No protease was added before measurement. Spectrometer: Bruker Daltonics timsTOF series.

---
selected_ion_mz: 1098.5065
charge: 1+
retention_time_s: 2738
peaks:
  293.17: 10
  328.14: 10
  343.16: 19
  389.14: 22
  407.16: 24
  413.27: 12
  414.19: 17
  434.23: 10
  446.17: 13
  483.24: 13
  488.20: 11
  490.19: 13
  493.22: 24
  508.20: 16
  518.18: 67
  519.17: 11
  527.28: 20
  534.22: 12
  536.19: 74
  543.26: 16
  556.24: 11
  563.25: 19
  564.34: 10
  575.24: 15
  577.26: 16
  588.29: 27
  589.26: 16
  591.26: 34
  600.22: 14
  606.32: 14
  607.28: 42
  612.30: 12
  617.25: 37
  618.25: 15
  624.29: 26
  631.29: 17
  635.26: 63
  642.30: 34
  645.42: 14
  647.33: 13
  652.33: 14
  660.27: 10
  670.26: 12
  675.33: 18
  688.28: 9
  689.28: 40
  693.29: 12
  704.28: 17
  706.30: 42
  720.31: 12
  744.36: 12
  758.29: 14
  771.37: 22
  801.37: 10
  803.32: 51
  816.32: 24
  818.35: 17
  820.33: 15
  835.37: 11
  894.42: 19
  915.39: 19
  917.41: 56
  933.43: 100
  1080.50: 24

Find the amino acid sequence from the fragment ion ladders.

At charge 1+, a precursor m/z of 1098.5065 gives a neutral mass of 1097.499 Da.

Reading from the N-terminal end, the b series starts at a proton (1.007):
b? 407.16: +406.15 = a gap, left open
b? 536.19: +129.03 = E
b? 635.26: +99.07 = V
b? 706.30: +71.04 = A
b? 820.33: +114.03 = N
b? 933.43: +113.10 = L/I
From the final b ion to the whole peptide (MH+ minus water): 147.07 = F

Result: {406.15}EVANLF, incomplete where a mass is shown. I and L are not distinguished.

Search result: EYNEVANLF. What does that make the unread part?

- EYN: calculated 406.149, observed 406.15
Total: 1097.503 Da calculated, 1097.499 Da from the precursor.

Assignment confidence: 99%
Peak annotations:
* 343.16 = internal NEV
* 407.16 = b3
* 414.19 = internal NEVA
* 508.20 = a4
* 518.18 = b4-H2O
* 519.17 = b4-NH3
* 536.19 = b4
* 607.28 = a5
* 617.25 = b5-H2O
* 618.25 = b5-NH3
* 635.26 = b5
* 675.33 = y6-NH3
* 688.28 = b6-H2O
* 689.28 = b6-NH3
* 706.30 = b6
* 803.32 = b7-NH3
* 820.33 = b7
* 915.39 = b8-H2O
* 933.43 = b8
* 1080.50 = parent-H2O